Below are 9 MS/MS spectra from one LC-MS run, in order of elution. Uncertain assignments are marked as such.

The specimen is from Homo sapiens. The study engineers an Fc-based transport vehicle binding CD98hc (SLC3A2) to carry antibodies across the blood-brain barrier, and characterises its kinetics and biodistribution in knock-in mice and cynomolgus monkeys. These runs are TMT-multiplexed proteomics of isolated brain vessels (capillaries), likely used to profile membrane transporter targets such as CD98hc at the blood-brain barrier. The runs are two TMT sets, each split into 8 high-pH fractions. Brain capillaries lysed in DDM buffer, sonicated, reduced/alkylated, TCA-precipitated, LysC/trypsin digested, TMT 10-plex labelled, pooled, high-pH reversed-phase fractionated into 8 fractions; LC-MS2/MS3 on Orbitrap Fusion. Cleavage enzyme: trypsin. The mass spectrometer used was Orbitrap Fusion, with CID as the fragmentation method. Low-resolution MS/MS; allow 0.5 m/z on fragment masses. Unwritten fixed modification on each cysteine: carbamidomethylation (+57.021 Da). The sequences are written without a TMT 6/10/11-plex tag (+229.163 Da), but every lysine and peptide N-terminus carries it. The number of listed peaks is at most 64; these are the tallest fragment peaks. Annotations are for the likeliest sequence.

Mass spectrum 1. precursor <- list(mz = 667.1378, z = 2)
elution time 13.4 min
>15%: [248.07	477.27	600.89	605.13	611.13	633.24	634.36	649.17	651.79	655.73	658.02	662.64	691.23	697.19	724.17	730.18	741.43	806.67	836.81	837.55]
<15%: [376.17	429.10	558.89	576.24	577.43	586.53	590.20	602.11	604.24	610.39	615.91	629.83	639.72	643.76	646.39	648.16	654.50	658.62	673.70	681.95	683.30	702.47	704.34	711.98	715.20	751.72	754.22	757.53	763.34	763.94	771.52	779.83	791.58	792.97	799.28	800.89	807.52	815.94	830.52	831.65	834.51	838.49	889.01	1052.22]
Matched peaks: no ion series assigned
ID: no reliable match

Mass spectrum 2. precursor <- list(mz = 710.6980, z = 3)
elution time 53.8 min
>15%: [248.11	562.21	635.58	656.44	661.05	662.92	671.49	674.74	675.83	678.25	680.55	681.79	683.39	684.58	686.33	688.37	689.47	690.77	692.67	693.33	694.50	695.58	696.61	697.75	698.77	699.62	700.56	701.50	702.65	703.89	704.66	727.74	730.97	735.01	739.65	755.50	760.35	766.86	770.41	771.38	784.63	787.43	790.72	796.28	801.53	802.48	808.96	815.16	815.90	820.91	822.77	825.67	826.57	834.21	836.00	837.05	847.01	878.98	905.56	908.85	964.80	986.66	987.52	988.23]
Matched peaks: no ion series assigned
ID: unknown

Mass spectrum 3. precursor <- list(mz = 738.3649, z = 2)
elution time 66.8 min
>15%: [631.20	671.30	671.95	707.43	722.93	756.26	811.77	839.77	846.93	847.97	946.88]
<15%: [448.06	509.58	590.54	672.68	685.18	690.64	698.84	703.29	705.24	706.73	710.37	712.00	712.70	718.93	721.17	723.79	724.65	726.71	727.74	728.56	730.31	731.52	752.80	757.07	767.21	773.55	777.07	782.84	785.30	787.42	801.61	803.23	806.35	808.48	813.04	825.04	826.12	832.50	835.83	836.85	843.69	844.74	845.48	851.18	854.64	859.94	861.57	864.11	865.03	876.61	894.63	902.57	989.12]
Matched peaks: no ion series assigned
ID: unassigned

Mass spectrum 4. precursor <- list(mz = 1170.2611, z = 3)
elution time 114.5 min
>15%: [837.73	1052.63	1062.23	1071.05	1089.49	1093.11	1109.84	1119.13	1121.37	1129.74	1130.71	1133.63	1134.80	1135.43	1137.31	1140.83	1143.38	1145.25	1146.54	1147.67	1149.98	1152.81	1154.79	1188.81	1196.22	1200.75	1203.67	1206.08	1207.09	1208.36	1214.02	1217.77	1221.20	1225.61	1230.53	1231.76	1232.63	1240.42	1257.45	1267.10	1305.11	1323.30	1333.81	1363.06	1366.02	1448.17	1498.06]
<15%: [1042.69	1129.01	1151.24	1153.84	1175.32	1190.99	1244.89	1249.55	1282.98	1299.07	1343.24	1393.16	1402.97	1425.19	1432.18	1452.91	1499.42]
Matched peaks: no ion series assigned
ID: unknown

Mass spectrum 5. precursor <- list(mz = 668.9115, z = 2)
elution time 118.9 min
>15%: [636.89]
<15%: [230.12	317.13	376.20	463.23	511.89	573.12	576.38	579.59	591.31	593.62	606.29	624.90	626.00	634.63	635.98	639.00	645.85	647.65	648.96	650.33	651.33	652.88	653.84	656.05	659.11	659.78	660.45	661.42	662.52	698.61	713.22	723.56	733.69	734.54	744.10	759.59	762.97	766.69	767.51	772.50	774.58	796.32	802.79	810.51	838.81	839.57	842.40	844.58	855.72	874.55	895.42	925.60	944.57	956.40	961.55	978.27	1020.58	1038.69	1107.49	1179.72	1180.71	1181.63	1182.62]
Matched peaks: 1020.58 = y7, 659.78 = parent-H2O^2, 376.20 = y1, 463.23 = y2, 810.51 = y5, 317.13 = b1, 874.55 = b6, 576.38 = y3, 961.55 = b7
ID: SPISFLSK, probable, 85%
Error: -6.2 ppm
Share of listed intensity explained: 15%
Bond coverage: 5 of 7
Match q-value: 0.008
Source protein: [F-actin]-monooxygenase MICAL3 (MICAL3, Q7RTP6)

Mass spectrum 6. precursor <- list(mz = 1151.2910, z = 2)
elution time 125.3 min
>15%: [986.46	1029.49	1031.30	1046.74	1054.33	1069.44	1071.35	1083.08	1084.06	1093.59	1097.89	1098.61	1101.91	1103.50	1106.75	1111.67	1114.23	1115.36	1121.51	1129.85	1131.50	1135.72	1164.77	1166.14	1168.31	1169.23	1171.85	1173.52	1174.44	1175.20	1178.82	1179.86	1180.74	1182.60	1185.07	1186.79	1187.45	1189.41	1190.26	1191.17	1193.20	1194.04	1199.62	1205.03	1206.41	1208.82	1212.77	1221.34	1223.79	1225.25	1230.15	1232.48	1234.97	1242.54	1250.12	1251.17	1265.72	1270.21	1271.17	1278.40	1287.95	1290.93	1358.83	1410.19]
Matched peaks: no ion series assigned
ID: no confident match

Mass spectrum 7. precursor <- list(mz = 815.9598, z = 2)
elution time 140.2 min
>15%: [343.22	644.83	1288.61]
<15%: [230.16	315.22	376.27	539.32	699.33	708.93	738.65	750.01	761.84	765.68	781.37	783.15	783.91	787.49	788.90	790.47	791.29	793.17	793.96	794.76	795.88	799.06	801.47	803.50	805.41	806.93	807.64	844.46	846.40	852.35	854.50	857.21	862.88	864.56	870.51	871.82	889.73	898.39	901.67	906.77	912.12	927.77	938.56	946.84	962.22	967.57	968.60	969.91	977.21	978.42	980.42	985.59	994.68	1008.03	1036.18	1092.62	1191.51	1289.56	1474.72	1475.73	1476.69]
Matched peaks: 1288.61 = y8, 644.83 = y8^2, 343.22 = b1, 1289.56 = y8 iso1, 806.93 = parent-H2O^2, 315.22 = a1, 1191.51 = y7, 699.33 = y3, 846.40 = y4, 376.27 = y1, 539.32 = y2, 1092.62 = b7
ID: LPPTFFCYK, favoured, 70%

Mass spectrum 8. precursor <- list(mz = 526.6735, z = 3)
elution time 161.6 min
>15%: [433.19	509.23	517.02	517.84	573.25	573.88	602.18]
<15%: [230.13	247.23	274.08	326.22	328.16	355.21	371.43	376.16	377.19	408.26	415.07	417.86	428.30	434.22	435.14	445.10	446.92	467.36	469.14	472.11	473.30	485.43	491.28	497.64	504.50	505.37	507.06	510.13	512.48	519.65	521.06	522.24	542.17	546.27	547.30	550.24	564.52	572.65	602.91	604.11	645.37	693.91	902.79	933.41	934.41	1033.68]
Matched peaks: 517.02 = b8^2, 433.19 = y2, 573.25 = b9^2 or b3-H2O, 602.18 = b10^2, 434.22 = y2 iso1, 546.27 = y3, 376.16 = y1, 467.36 = b7^2, 547.30 = y3 iso1, 408.26 = y6^2, 645.37 = y4, 377.19 = y1 iso1
ID: IFTTAAVVLGK, secure, 99%
Error: +1.8 ppm
Share of listed intensity explained: 42%
Bond coverage: 5 of 10
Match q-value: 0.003
Source protein: Ras-specific guanine nucleotide-releasing factor 2 (RASGRF2, O14827)

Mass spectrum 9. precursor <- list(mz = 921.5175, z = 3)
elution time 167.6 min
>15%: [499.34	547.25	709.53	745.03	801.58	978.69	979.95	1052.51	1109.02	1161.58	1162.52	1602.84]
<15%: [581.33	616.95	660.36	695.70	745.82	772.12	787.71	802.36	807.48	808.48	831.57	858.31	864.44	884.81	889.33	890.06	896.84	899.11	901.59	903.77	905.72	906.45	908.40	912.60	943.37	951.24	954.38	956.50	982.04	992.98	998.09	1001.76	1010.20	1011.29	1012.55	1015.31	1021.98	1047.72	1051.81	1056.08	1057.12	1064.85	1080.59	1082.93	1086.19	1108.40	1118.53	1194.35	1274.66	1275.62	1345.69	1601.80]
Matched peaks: 801.58 = b11^2, 1161.58 = y8, 745.03 = b10^2, 1162.52 = y8 iso1, 499.34 = b6^2, 1109.02 = b16^2, 709.53 = b9^2, 978.69 = b14^2, 547.25 = y3, 1052.51 = b15^2, 581.33 = y8^2, 660.36 = y4, 1601.80 = b11, 1274.66 = y9, 1194.35 = b18^2, 807.48 = y5, 1345.69 = y10, 1275.62 = y9 iso1, 864.44 = b5-H2O
ID: RFLVHDSFWALPEQFLGNK, probable, 90%
Error: +7.1 ppm
Share of listed intensity explained: 56%
Bond coverage: 8 of 18
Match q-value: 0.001
Source protein: Basement membrane-specific heparan sulfate proteoglycan core protein (HSPG2, P98160)